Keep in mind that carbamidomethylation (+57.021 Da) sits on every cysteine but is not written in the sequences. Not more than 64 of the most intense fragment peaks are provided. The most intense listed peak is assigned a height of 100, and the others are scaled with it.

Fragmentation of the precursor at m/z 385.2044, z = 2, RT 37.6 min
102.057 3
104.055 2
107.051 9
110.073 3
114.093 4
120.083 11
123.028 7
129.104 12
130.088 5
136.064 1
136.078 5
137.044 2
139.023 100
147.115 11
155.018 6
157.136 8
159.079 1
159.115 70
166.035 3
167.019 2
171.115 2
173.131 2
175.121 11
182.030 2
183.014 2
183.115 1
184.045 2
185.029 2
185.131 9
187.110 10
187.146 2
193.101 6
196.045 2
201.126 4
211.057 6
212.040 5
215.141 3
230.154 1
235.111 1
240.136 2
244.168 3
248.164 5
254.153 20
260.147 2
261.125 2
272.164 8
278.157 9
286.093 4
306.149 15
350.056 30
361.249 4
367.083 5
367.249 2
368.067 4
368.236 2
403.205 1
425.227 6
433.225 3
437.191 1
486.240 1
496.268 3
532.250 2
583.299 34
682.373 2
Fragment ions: 147.115 = y_1 +K, 278.157 = y_2 +M, 425.227 = y_3 +F, 496.268 = y_4 +A, 583.299 = y_5 +S, 682.373 = y_6 +V, 187.110 = b_2 +SV, 129.104 = y_1-H2O, 130.088 = y_1-NH3, 260.147 = y_2-H2O, 159.115 = a_2, 306.149 = internal SAF, 437.191 = internal SAFM, 104.055 = immonium M, 120.083 = immonium F
Possible identities:
* SVSAFMK [near certain]
Modified residues: none | Chemical formula: C34H56N8O10S | Theoretical neutral mass: 768.3840 Da | Precursor error: +13.3 ppm | Backbone bonds with an ion: 6 of 6 | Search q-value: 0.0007 | Taxon: Carnobacterium maltaromaticum | Order taken from the database: none

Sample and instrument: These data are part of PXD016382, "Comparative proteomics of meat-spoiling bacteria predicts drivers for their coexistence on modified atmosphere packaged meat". Protein cleavage by trypsin. These are HCD spectra acquired on Q Exactive HF-X.